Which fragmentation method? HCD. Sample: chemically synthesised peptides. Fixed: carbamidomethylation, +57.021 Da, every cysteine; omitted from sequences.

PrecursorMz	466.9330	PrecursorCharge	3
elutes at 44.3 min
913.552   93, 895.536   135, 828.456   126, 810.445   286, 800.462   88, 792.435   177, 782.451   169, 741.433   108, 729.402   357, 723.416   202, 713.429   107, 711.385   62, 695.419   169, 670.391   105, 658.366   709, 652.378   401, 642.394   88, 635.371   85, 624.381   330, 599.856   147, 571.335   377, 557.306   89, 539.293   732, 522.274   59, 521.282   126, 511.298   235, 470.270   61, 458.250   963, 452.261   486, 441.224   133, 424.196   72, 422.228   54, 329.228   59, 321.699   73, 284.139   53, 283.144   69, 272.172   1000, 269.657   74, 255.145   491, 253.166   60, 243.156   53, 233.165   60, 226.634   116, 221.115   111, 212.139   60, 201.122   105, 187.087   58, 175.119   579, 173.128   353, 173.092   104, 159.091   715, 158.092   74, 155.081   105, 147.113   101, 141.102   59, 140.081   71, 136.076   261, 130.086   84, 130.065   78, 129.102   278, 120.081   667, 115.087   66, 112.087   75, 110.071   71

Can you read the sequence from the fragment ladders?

The precursor m/z of 466.9330 at charge 3+ translates to a neutral mass of 1397.777 Da.

y ladder from the C-terminus, baseline water + proton = 19.018:
y1 175.119: +156.101 = R
y2 272.172: +97.053 = P
y3 458.250: +186.078 = W
y4 571.335: +113.085 = L/I
y5 658.366: +87.031 = S
y6 729.402: +71.036 = A
From the final y ion to the whole peptide (MH+): 669.38 = a stretch of undetermined residues

b ions, from the N-terminus, starting at a proton (1.007):
b 470.270: +469.263 = a stretch of undetermined residues
b 557.306: +87.036 = S
b 670.391: +113.085 = L/I
b 828.456: +158.065 = a mass that would fit A + S, or G + T

That gives [gap 469.263]SLASLWPR; these steps do not settle the rest. Any L could be I.

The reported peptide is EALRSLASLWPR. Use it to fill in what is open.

469.263 = EALR (calculated 469.265)
Peptide mass: 1397.778 Da (calculated).

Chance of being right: 99%
Labelled peaks: [(272.172, "y2+"), (458.250, "y3+"), (539.293, "b5-H2O+"), (159.091, "imm(W)"), (658.366, "y5+"), (175.119, "y1+"), (255.145, "y2-NH3+"), (452.261, "b4-H2O+"), (652.378, "b6-H2O+"), (571.335, "y4+"), (729.402, "y6+"), (173.128, "int. SL-CO"), (810.445, "b8-H2O+"), (723.416, "b7-H2O+"), (599.856, "y10++"), (441.224, "y3-NH3+"), (828.456, "b8+"), (226.634, "b4-H2O++"), (221.115, "y3-NH3++"), (201.122, "int. SL"), (670.391, "b6+"), (173.092, "a2+"), (557.306, "b5+"), (800.462, "a8+"), (642.394, "a6+"), (635.371, "y11++"), (112.087, "imm(R-NH3)"), (158.092, "y1-NH3+"), (470.270, "b4+"), (284.139, "int. WP")]